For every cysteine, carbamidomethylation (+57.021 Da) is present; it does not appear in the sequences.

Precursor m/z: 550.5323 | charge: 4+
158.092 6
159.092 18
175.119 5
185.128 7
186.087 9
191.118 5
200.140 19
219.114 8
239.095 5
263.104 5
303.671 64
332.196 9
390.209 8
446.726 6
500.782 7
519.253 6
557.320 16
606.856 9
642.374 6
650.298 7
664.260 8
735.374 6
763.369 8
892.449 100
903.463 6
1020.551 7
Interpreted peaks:
175.12	y1 +R
390.21	y4 +SAG
519.25	y5 +E
892.45	y8 +PYL
446.73	y8^2+
1020.55	y9 +K
186.09	b2 +NA
664.26	b6
158.09	a2
185.13	int AL
191.12	int FA-CO
200.14	int AK
219.11	int FA
263.10	int DF
332.20	int IFA
Match: NADFDTIFALAKPYLESAGR
Conf.: 90%
Modified residues: none
Matched intensity: 58%
Bonds covered: 7 of 19
Source protein: Glutamate--tRNA ligase (gltX, Q8DVX9)
Protein positions: 334-353
Species: Streptococcus mutans
Neutral mass: 2198.100 Da

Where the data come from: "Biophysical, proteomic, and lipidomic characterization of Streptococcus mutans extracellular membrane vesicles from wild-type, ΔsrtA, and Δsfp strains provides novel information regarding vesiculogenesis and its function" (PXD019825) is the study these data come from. Sample species: Streptococcus mutans serotype C. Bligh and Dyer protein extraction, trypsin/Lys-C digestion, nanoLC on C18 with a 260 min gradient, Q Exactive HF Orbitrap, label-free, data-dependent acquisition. Enzymatic digestion was performed using trypsin. The mass spectrometer was Q Exactive HF.